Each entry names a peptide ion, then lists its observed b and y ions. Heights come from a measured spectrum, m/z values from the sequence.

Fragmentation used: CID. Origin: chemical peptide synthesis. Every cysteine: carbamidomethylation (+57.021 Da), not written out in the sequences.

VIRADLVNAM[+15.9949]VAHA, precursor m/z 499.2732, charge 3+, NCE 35
mass = 729.33; int = 1000; annotation = y7
mass = 365.17; int = 946; annotation = y7^2+
mass = 668.41; int = 618; annotation = b6
mass = 767.48; int = 541; annotation = b7
mass = 476.78; int = 477; annotation = b9^2+
mass = 384.24; int = 475; annotation = b7^2+
mass = 441.26; int = 448; annotation = b8^2+
mass = 544.25; int = 409; annotation = y5
mass = 615.29; int = 352; annotation = y6
mass = 635.35; int = 324; annotation = b12^2+
mass = 397.22; int = 268; annotation = y4
mass = 599.83; int = 206; annotation = b11^2+
mass = 298.15; int = 169; annotation = y3
mass = 227.11; int = 158; annotation = y2
mass = 308.15; int = 155; annotation = y6^2+
mass = 550.30; int = 129; annotation = b10^2+
mass = 440.30; int = 128; annotation = b4
mass = 471.25; int = 126; annotation = y9^2+
mass = 414.71; int = 115; annotation = y8^2+
mass = 334.71; int = 94; annotation = b6^2+
mass = 881.52; int = 81; annotation = b8
mass = 555.32; int = 80; annotation = b5
mass = 703.88; int = 78; annotation = b13^2+
mass = 642.33; int = 68; annotation = y12^2+
mass = 369.26; int = 62; annotation = b3
mass = 272.63; int = 48; annotation = y5^2+
mass = 199.11; int = 36; annotation = y4^2+
mass = 213.16; int = 32; annotation = b2
mass = 185.13; int = 31; annotation = b3^2+
mass = 828.40; int = 20; annotation = y8
mass = 698.87; int = 19; annotation = y13^2+
mass = 952.56; int = 17; annotation = b9
mass = 564.28; int = 15; annotation = y11^2+
mass = 278.17; int = 12; annotation = b5^2+
mass = 1099.59; int = 4; annotation = b10
mass = 941.49; int = 3; annotation = y9

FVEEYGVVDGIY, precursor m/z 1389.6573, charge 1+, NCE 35
mass = 1208.58; int = 1000; annotation = b11
mass = 923.45; int = 164; annotation = b8
mass = 824.38; int = 151; annotation = b7
mass = 1095.50; int = 116; annotation = b10
mass = 1038.48; int = 96; annotation = b9
mass = 885.44; int = 25; annotation = y8
mass = 725.31; int = 25; annotation = b6
mass = 722.37; int = 22; annotation = y7
mass = 668.29; int = 17; annotation = b5
mass = 1143.52; int = 15; annotation = y10
mass = 1014.48; int = 14; annotation = y9
mass = 566.28; int = 9; annotation = y5
mass = 665.35; int = 8; annotation = y6
mass = 505.23; int = 7; annotation = b4
mass = 467.21; int = 3; annotation = y4
mass = 1242.59; int = 1; annotation = y11

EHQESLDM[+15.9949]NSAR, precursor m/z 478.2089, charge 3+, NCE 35
mass = 355.15; int = 1000; annotation = y6^2+
mass = 594.24; int = 742; annotation = b10^2+
mass = 594.27; int = 742; annotation = y5
mass = 447.23; int = 705; annotation = y4
mass = 420.18; int = 531; annotation = b7^2+
mass = 709.29; int = 511; annotation = y6
mass = 411.69; int = 484; annotation = y7^2+
mass = 297.64; int = 418; annotation = y5^2+
mass = 724.33; int = 391; annotation = b6
mass = 333.19; int = 330; annotation = y3
mass = 611.24; int = 316; annotation = b5
mass = 493.70; int = 281; annotation = b8^2+
mass = 246.16; int = 237; annotation = y2
mass = 455.21; int = 196; annotation = y8^2+
mass = 550.72; int = 167; annotation = b9^2+
mass = 839.35; int = 162; annotation = b7
mass = 524.21; int = 159; annotation = b4
mass = 583.76; int = 131; annotation = y10^2+
mass = 362.67; int = 110; annotation = b6^2+
mass = 822.38; int = 77; annotation = y7
mass = 629.75; int = 64; annotation = b11^2+
mass = 306.12; int = 47; annotation = b5^2+
mass = 175.12; int = 46; annotation = y1
mass = 395.17; int = 43; annotation = b3
mass = 267.11; int = 38; annotation = b2
mass = 519.73; int = 32; annotation = y9^2+
mass = 986.39; int = 27; annotation = b8
mass = 224.12; int = 13; annotation = y4^2+
mass = 652.29; int = 9; annotation = y11^2+
mass = 167.10; int = 5; annotation = y3^2+
mass = 198.09; int = 2; annotation = b3^2+

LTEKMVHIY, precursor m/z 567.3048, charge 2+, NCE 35
mass = 420.23; int = 1000; annotation = b7^2+
mass = 476.77; int = 805; annotation = b8^2+
mass = 839.44; int = 530; annotation = b7
mass = 295.17; int = 188; annotation = y2
mass = 432.22; int = 138; annotation = y3
mass = 702.39; int = 123; annotation = b6
mass = 919.47; int = 117; annotation = y7
mass = 510.76; int = 110; annotation = y8^2+
mass = 662.33; int = 99; annotation = y5
mass = 790.43; int = 84; annotation = y6
mass = 215.14; int = 77; annotation = b2
mass = 531.29; int = 49; annotation = y4
mass = 460.24; int = 48; annotation = y7^2+
mass = 603.32; int = 32; annotation = b5
mass = 182.08; int = 28; annotation = y1
mass = 472.28; int = 25; annotation = b4
mass = 952.53; int = 25; annotation = b8
mass = 1020.52; int = 16; annotation = y8
mass = 344.18; int = 13; annotation = b3
mass = 395.72; int = 13; annotation = y6^2+
mass = 266.15; int = 1; annotation = y4^2+
mass = 302.16; int = 1; annotation = b5^2+
mass = 236.64; int = 1; annotation = b4^2+

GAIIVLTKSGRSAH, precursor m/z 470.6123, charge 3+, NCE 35
mass = 584.84; int = 1000; annotation = y11^2+
mass = 528.30; int = 994; annotation = y10^2+
mass = 641.39; int = 658; annotation = y12^2+
mass = 242.15; int = 212; annotation = b3
mass = 478.77; int = 164; annotation = y9^2+
mass = 422.23; int = 155; annotation = y8^2+
mass = 454.30; int = 118; annotation = b5
mass = 614.30; int = 110; annotation = y6
mass = 355.23; int = 96; annotation = b4
mass = 627.88; int = 73; annotation = b13^2+
mass = 442.28; int = 68; annotation = b9^2+
mass = 307.65; int = 61; annotation = y6^2+
mass = 156.08; int = 48; annotation = y1
mass = 567.39; int = 36; annotation = b6
mass = 227.11; int = 35; annotation = y2
mass = 527.27; int = 32; annotation = y5
mass = 668.43; int = 21; annotation = b7
mass = 742.40; int = 15; annotation = y7
mass = 314.15; int = 13; annotation = y3
mass = 843.44; int = 10; annotation = y8
mass = 264.14; int = 7; annotation = y5^2+
mass = 548.85; int = 7; annotation = b11^2+
mass = 470.79; int = 6; annotation = b10^2+
mass = 796.53; int = 4; annotation = b8
mass = 592.36; int = 3; annotation = b12^2+
mass = 235.63; int = 2; annotation = y4^2+
mass = 883.56; int = 1; annotation = b9
mass = 940.58; int = 1; annotation = b10

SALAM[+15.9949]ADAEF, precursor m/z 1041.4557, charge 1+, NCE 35
mass = 876.38; int = 1000; annotation = b9
mass = 747.33; int = 327; annotation = b8
mass = 676.30; int = 160; annotation = b7
mass = 770.30; int = 93; annotation = y7
mass = 883.39; int = 78; annotation = y8
mass = 699.27; int = 71; annotation = y6
mass = 561.27; int = 61; annotation = b6
mass = 490.23; int = 45; annotation = b5
mass = 552.23; int = 8; annotation = y5
mass = 343.20; int = 6; annotation = b4
mass = 954.42; int = 1; annotation = y9
mass = 366.17; int = 1; annotation = y3

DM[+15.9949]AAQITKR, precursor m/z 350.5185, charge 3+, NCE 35
mass = 394.24; int = 1000; annotation = y7^2+
mass = 323.21; int = 525; annotation = y5^2+
mass = 358.72; int = 169; annotation = y6^2+
mass = 263.07; int = 128; annotation = b2
mass = 334.11; int = 23; annotation = b3
mass = 404.26; int = 22; annotation = y3
mass = 517.35; int = 21; annotation = y4
mass = 467.76; int = 19; annotation = y8^2+
mass = 259.18; int = 9; annotation = y4^2+
mass = 175.12; int = 8; annotation = y1
mass = 405.14; int = 8; annotation = b4
mass = 533.20; int = 5; annotation = b5
mass = 202.63; int = 4; annotation = y3^2+
mass = 645.40; int = 3; annotation = y5
mass = 438.22; int = 2; annotation = b8^2+
mass = 646.29; int = 2; annotation = b6
mass = 152.11; int = 1; annotation = y2^2+
mass = 747.33; int = 1; annotation = b7
mass = 716.44; int = 1; annotation = y6